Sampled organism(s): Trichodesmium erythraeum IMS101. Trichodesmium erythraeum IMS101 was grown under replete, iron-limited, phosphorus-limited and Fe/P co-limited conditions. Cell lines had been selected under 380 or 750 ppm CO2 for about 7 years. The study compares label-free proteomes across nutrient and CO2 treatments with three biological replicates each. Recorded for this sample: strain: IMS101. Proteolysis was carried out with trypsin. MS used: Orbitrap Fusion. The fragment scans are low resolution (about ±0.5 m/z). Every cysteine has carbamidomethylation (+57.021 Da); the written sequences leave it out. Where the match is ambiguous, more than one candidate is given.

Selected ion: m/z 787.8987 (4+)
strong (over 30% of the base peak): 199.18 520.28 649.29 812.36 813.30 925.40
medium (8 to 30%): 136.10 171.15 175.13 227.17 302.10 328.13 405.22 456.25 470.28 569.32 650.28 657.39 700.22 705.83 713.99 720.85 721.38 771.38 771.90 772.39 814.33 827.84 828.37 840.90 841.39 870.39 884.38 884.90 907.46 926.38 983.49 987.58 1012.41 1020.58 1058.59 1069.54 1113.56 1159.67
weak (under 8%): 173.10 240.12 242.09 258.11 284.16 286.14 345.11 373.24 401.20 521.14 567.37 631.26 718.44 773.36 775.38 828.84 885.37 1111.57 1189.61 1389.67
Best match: VVEQLKPLLDKGDMIIDGGN[+0.9840]SLYEDTER, 0.60
Fragment ions: 175.13 -> y1, 405.22 -> y3, 520.28 -> y4, 649.29 -> y5, 812.36 -> y6, 925.40 -> y7, 1012.41 -> y8, 199.18 -> b2, 328.13 -> b3, 456.25 -> b4, 569.32 -> b5, 1020.58 -> b9, 718.44 -> b13^2, 840.90 -> b15^2, 1069.54 -> b20^2, 286.14 -> y2-H2O, 631.26 -> y5-H2O, 171.15 -> a2, 907.46 -> y7-H2O or b8, 136.10 -> imm(Y), 521.14 -> y4 isotope, 650.28 -> y5 isotope, 813.30 -> y6 isotope, 926.38 -> y7 isotope